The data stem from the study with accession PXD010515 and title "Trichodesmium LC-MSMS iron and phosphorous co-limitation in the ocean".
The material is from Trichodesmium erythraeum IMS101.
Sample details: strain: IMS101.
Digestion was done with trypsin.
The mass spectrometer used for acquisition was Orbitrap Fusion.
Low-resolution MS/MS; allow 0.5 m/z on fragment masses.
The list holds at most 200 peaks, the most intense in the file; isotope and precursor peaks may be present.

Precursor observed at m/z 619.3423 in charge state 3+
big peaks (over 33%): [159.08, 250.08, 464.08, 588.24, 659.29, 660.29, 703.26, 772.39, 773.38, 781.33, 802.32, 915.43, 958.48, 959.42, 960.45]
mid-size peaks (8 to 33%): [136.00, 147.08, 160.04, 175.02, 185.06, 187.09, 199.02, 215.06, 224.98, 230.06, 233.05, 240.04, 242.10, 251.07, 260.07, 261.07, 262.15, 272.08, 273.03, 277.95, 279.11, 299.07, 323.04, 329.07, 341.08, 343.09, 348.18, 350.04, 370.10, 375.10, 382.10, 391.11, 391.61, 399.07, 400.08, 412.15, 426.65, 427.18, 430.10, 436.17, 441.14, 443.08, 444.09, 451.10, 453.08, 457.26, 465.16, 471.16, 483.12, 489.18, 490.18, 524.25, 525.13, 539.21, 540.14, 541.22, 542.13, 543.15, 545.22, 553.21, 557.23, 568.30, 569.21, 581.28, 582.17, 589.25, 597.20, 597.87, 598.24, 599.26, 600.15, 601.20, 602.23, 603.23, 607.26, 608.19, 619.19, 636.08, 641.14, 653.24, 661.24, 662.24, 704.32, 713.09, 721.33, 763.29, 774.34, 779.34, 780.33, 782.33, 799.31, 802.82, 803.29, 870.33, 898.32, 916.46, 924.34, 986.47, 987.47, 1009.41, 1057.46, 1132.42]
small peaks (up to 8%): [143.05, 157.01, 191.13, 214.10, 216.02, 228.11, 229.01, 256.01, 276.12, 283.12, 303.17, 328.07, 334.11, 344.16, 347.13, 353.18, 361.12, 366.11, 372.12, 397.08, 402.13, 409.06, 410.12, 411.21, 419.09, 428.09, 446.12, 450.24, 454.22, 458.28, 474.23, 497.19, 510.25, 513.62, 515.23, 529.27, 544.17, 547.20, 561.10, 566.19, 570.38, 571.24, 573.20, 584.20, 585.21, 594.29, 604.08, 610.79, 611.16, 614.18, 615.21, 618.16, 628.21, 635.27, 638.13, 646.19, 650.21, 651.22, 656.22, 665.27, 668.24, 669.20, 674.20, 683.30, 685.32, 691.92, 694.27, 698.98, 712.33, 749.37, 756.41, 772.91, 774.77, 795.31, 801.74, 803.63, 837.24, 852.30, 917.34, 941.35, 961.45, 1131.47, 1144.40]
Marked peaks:
- y(1) +K, 147.08
- y(2) +L, 260.07
- y(3) +D, 375.10
- y(4) +N, 489.18
- y(5) +V, 588.24
- y(6) +D, 703.26
- y(7) +V, 802.32
- y(8) +I, 915.43
- y(9) +A, 986.47
- y(10) +A, 1057.46
- b(2) +IQ, 242.10
- b(3) +Q, 370.10
- b(4) +A, 441.14
- b(5) +T, 542.13
- b(6) +G, 599.26
- b(7) +L, 712.33
- b(8) +S, 799.31
- b(9) +A, 870.33
- b(10) +A, 941.35
- b(7)-18, 694.27
- b(8)-18, 781.33
- a(2), 214.10
- b(10)^2+ or y(4)-18, 471.16
- y(5) M+1, 589.25
- y(6) M+1, 704.32
- y(8) M+1, 916.46
- y(9) M+1, 987.47
Top candidate: IQQATGLSAAIVDVNDLK, 99%
Elemental formula: C80H138N22O28
Error: -0.0 ppm
Share of listed intensity explained: 20%
Cleavages seen: 16 of 17
Observed mass: 1855.005 Da
Order taken from the database: I1-Q2